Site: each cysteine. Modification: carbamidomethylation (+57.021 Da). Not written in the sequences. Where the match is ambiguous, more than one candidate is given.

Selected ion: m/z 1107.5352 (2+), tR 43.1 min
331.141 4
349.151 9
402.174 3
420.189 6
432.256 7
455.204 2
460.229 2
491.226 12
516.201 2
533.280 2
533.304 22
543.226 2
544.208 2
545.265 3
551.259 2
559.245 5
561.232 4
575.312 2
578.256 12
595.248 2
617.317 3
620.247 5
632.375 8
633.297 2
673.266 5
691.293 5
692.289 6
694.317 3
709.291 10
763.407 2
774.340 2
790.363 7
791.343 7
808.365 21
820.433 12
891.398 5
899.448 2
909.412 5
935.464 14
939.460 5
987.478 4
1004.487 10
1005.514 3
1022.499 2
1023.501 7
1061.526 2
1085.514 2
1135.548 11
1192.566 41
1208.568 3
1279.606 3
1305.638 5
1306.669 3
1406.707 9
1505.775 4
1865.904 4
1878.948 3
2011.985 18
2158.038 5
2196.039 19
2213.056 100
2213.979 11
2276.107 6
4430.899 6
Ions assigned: 432.256 -> y4, 533.304 -> y5 +T, 632.375 -> y6 +V, 763.407 -> y7 +M, 820.433 -> y8 +G, 935.464 -> y9 +D, 1135.548 -> y11 +EA, 1192.566 -> y12 +G, 1305.638 -> y13 +L, 1406.707 -> y14 +T, 1505.775 -> y15 +V, 1865.904 -> y19, 349.151 -> b3 +NSF, 420.189 -> b4 +A, 491.226 -> b5 +A, 578.256 -> b6 +S, 709.291 -> b7 +M, 808.365 -> b8 +V, 909.412 -> b9 +T, 1022.499 -> b10 +L, 1208.568 -> b12 +GE, 1279.606 -> b13 +A, 331.141 -> b3-H2O, 402.174 -> b4-H2O, 561.232 -> b6-NH3, 691.293 -> b7-H2O, 790.363 -> b8-H2O, 791.343 -> b8-NH3, 891.398 -> b9-H2O, 1004.487 -> b10-H2O, 1061.526 -> b11-H2O
Rank 1: NSFAASMVTLGEADGMVTGVTR
Confidence in the match: 0.99
Close rivals: none
Cleavages seen: 16 of 21
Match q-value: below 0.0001
Source protein: NADP-dependent malic enzyme (CCNA_03663, A0A0H3CFK2)
Position in protein: 545-566
Neutral mass: 2213.056 Da
Residues the ladder does not order: N1-F3, G19-R22

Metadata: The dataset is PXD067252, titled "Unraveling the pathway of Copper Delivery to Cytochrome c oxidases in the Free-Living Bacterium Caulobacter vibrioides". The sample was sourced from Caulobacter vibrioides NA1000. The sample: strain: NA1000; material: whole cells. Proteolysis was carried out with trypsin. What were the spectra measured on? timsTOF Pro.